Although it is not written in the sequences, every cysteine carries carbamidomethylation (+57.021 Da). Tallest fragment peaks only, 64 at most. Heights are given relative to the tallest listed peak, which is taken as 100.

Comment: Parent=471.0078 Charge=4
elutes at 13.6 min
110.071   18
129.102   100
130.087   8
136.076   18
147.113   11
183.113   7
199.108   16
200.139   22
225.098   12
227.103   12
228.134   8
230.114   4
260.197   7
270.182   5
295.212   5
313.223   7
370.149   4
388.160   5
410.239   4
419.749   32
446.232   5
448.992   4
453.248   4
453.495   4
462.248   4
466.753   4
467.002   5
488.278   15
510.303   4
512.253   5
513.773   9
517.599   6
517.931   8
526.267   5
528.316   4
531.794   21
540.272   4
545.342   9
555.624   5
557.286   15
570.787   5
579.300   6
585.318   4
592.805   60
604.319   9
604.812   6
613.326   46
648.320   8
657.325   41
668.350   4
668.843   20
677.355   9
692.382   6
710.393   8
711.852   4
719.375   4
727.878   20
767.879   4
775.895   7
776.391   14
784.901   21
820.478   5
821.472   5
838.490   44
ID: AKINTQYSHPSRTHLK 0.99
PTMs: none
Calculated mass: 1880.0017 Da
Precursor mass error: +0.2 ppm
Observed mass: 1880.002 Da
Order not shown by the fragments: P10-H14
Fragment matches:
110.071   18 [Imm-H]
129.102   100 [y1-H2O]
130.087   8 [y1-NH3]
136.076   18 [Imm-Y]
147.113   11 [y1]
183.113   7 [b2-NH3]
199.108   16 [n/a]
200.139   22 [b2]
225.098   12 [int SH]
227.103   12 [n/a]
228.134   8 [int IN]
230.114   4 [int TQ]
260.197   7 [y2]
270.182   5 [n/a]
295.212   5 [b3-H2O]
313.223   7 [b3]
370.149   4 [int YSH-H2O]
388.160   5 [int YSH]
410.239   4 [b4-NH3]
419.749   32 [y7++]
446.232   5 [n/a]
448.992   4 [n/a]
453.248   4 [y15++++]
453.495   4 [y15++++ M+1]
462.248   4 [n/a]
466.753   4 [p-NH3++++]
467.002   5 [p-NH3++++ M+1]
488.278   15 [y8++]
510.303   4 [b5-H2O]
512.253   5 [n/a]
513.773   9 [n/a]
517.599   6 [n/a]
517.931   8 [n/a]
526.267   5 [n/a]
528.316   4 [b5]
531.794   21 [y9++]
540.272   4 [n/a]
545.342   9 [n/a]
555.624   5 [n/a]
557.286   15 [n/a]
570.787   5 [n/a]
579.300   6 [int PSRTH]
585.318   4 [n/a]
592.805   60 [n/a]
604.319   9 [y10-H2O++]
604.812   6 [y10-NH3++]
613.326   46 [y10++]
648.320   8 [n/a]
657.325   41 [n/a]
668.350   4 [y11-H2O++]
668.843   20 [y11-NH3++]
677.355   9 [y11++]
692.382   6 [int PSRTHL]
710.393   8 [n/a]
711.852   4 [n/a]
719.375   4 [n/a]
727.878   20 [y12++]
767.879   4 [n/a]
775.895   7 [y13-H2O++]
776.391   14 [y13-NH3++]
784.901   21 [y13++]
820.478   5 [y7-H2O]
821.472   5 [n/a]
838.490   44 [y7]

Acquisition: The experiment used HCD for fragmentation. Material: synthetic peptides.